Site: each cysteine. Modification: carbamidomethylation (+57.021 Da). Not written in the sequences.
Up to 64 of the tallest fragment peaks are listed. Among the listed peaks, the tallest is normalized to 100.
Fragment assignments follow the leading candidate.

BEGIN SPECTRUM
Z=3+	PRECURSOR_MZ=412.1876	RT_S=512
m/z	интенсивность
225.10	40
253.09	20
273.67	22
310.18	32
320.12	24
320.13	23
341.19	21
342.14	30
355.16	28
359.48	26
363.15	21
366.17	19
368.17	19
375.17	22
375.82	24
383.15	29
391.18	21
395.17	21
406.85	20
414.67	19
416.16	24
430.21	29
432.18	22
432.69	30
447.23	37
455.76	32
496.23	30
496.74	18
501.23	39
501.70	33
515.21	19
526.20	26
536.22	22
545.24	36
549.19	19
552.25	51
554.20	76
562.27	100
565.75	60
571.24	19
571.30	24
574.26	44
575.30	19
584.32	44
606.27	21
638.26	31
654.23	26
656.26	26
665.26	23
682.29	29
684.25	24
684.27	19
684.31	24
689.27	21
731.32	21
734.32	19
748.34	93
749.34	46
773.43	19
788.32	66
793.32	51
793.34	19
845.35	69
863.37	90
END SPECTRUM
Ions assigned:
y2 310.18
y3 447.23
y4 562.27
y5 748.34
y6 863.37
y6^2+ 432.18
y7^2+ 496.23
b6 788.32
y3-NH3 430.21
y4-NH3 545.24
y5-NH3 731.32
y6-H2O 845.35
y8-NH3^2+ 552.25
b3-NH3 355.16
b5-NH3 656.26
b8-NH3^2+ 536.22
int DHY 416.16
int DWDH 554.20
Rank 1: NEKDWDHYK [0.99]
Modified residues: none
Theoretical neutral mass: 1233.5415 Da
Explained intensity: 41%
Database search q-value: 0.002

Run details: Biological source: Adineta vaga. The sample: material: whole animal soluble protein extract. Proteolytic enzyme: trypsin. Spectra from timsTOF Pro.